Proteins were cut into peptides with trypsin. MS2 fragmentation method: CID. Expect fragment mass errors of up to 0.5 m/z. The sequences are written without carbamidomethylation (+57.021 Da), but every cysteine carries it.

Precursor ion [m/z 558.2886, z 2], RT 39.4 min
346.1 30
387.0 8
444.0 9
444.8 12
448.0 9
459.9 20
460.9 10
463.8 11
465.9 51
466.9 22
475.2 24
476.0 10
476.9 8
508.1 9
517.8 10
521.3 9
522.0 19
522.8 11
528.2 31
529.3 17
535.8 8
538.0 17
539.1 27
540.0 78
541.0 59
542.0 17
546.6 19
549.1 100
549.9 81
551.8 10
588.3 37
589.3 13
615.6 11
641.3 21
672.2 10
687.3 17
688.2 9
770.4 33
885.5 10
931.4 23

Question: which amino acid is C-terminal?
Arginine, R.

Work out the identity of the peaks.
346.1 -> y3 | 475.2 -> y4 | 588.3 -> y5 | 687.3 -> y6 | 931.4 -> y8 | 522.8 -> y9++ | 528.2 -> b5 | 641.3 -> b6 | 770.4 -> b7 | 549.1 -> p-H2O++ | 476.0 -> y4 isotope | 589.3 -> y5 isotope | 688.2 -> y6 isotope

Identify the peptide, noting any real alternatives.
AIDEVLEGNR
How sure: very high, 99%
Could also be: none found

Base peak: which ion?
The ion observed at m/z 549.1 is p-H2O++. It represents the whole peptide after loss of water.

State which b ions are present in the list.
b5, b6 and b7.

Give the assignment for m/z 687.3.
m/z 687.3 corresponds to y6, i.e. the last 6 residues (VLEGNR), charge 1+.

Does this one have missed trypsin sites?
No missed sites.